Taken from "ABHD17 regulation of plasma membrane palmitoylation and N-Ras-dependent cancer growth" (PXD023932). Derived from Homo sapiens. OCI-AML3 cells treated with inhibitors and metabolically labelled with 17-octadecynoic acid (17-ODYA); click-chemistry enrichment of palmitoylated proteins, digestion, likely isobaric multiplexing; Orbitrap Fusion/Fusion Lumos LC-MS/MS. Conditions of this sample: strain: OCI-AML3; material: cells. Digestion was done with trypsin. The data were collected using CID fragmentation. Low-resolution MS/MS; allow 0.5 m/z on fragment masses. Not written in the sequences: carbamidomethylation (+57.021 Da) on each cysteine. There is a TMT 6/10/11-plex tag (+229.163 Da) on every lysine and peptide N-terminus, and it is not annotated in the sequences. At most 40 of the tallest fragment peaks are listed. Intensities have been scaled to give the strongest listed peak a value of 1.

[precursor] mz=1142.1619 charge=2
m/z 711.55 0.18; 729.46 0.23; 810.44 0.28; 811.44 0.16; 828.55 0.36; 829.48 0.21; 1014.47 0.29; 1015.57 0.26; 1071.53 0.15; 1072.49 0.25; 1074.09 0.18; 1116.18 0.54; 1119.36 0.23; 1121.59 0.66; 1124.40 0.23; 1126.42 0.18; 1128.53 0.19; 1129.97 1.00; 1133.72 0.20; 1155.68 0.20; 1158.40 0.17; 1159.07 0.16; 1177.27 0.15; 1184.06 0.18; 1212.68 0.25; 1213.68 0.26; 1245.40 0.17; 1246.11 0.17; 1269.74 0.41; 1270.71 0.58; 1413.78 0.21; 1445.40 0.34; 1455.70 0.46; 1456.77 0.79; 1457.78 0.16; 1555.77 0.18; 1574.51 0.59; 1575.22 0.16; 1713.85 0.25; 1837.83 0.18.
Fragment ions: 711.55 is b(5)-H2O, 729.46 is b(5), 810.44 is b(6)-H2O, 811.44 is b(6)-H2O 13C, 828.55 is b(6), 829.48 is b(6) 13C, 1014.47 is b(7), 1071.53 is b(8), 1128.53 is b(9), 1155.68 is y(9), 1212.68 is y(10), 1269.74 is y(11), 1455.70 is y(12)
What it could be:
1) DLLGTVWGGPANLEAIAK (90%)
Modified residues: only the fixed ones; Elemental formula: C99[13C]8H173N23[15N]2O29; Monoisotopic mass: 2282.3040 Da; Mass error: +2.3 ppm; Matched intensity: 29%; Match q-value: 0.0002; Source protein: Ethylmalonyl-CoA decarboxylase (ECHDC1, Q9NTX5); Residues: 284-301; Protein's organism: Homo sapiens; Observed mass: 2282.309 Da; Stretches of unproven order: D1-T5, P10-K18